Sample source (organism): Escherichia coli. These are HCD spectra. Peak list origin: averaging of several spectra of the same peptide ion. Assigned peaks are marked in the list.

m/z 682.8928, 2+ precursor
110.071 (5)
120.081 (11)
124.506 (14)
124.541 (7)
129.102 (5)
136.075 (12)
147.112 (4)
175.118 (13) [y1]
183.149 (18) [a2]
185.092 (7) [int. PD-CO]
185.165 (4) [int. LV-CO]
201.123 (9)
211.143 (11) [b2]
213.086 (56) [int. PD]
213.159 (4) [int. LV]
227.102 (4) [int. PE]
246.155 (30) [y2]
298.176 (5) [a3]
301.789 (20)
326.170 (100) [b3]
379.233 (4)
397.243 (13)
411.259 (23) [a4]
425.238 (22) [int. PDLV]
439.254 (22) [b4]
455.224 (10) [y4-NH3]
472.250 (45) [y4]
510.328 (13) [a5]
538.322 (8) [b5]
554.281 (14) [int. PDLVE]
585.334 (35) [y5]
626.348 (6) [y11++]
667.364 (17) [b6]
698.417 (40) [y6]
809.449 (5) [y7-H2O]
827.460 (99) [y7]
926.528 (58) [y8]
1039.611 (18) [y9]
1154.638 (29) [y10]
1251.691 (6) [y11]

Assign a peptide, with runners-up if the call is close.
LPDLVEILPEAR - 0.99

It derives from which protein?
Coupling protein TraD (traD, P09130), residues 433 to 444.